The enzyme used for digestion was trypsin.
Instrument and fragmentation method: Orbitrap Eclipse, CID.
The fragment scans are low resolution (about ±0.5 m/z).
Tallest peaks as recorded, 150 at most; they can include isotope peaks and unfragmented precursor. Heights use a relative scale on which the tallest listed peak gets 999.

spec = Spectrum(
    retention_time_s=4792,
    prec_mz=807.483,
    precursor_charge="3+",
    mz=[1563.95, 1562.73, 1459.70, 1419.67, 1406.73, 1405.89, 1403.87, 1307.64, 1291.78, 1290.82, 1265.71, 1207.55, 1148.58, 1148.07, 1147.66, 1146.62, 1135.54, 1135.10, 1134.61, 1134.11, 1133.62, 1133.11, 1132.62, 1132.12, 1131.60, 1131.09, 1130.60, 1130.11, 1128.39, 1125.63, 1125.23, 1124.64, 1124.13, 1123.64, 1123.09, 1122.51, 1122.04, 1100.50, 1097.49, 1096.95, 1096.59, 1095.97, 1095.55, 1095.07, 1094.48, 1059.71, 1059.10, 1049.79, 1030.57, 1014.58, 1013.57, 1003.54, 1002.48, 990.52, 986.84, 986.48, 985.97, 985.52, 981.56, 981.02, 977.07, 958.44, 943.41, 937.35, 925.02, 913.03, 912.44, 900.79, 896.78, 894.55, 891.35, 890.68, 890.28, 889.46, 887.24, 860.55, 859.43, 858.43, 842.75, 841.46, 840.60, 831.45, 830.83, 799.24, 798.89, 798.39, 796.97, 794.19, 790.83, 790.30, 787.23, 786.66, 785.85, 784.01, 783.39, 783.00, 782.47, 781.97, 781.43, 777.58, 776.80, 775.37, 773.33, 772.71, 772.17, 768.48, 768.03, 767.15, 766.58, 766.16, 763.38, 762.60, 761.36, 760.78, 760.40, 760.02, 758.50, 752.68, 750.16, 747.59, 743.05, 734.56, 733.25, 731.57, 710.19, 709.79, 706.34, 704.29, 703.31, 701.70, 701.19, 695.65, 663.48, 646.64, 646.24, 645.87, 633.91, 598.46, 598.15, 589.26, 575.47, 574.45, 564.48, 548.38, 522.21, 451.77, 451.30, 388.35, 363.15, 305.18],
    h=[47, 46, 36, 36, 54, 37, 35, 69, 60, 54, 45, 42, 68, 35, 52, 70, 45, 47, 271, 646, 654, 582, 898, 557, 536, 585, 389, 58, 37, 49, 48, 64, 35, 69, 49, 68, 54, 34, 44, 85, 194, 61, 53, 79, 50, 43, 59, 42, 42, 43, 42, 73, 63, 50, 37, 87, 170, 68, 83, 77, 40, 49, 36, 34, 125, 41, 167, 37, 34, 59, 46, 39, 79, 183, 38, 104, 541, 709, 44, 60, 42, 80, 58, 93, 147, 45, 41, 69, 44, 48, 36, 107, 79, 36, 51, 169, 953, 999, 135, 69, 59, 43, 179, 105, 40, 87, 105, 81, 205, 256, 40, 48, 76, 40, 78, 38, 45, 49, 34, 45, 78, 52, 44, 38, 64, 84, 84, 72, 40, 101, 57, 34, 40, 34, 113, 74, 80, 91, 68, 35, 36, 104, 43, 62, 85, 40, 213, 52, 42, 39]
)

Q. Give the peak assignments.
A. y1+ = 451.30, y2+ = 598.46, y4+ = 858.43, y5+ = 1290.82, y6++ = 709.79, y7++ = 766.58, b3+ = 574.45, b5+ = 760.40, b6+ = 889.46, b7+ = 1002.48, b8+ = 1130.60, b9++ = 781.97, b11++ = 912.44, b12++ = 985.97, y4-NH3+ = 841.46, b3+ isotope = 575.47, b6+ isotope = 890.28

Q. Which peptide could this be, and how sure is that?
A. (+304.21)-GVLGEELQK(+304.21)PYFK(+304.21)
Estimated confidence: secure

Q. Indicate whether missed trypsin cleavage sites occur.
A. Missed cleavages: none.